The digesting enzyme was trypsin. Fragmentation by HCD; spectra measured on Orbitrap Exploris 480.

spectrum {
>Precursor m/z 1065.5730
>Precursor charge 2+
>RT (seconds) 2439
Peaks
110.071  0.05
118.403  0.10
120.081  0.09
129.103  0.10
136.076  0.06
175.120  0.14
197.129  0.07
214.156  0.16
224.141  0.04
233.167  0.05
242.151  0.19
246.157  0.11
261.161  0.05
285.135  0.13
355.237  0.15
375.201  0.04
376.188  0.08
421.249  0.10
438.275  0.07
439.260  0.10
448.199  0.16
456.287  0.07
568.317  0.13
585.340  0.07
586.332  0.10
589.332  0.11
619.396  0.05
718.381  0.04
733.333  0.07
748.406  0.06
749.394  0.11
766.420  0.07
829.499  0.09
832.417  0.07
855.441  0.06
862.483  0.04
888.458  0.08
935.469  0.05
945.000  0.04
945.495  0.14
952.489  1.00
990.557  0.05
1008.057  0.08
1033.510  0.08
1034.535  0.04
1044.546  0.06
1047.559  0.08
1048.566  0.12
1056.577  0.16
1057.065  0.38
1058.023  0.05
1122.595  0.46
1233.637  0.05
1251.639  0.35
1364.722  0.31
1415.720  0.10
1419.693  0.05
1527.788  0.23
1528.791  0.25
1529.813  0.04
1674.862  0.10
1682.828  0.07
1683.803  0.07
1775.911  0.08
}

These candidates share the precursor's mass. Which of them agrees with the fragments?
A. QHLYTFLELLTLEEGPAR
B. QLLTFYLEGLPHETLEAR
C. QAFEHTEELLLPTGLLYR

B, sequence QLLTFYLEGLPHETLEAR. Compare the matched b and y ions: 2 for A, 19 for B and 1 for C.

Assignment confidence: secure
Fragment assignments: {"110.071": "immonium H", "120.081": "immonium F", "136.076": "immonium Y", "175.120": "y1", "214.156": "a2", "224.141": "b2-H2O", "242.151": "b2", "246.157": "y2", "355.237": "b3", "375.201": "y3", "438.275": "b4-H2O", "439.260": "b4-NH3", "456.287": "b4", "585.340": "b5-H2O", "586.332": "b5-NH3", "589.332": "y5", "718.381": "y6", "748.406": "b6-H2O", "749.394": "b6-NH3", "766.420": "b6", "855.441": "y7", "862.483": "b7-NH3", "888.458": "y15^2+", "935.469": "y8-NH3", "945.000": "y16^2+", "952.489": "y8", "1047.559": "b9-H2O", "1056.577": "prec-H2O^2+", "1057.065": "prec-NH3^2+", "1122.595": "y10", "1233.637": "y11-H2O", "1251.639": "y11", "1364.722": "y12", "1527.788": "y13", "1528.791": "y13 isotope", "1674.862": "y14", "1775.911": "y15"}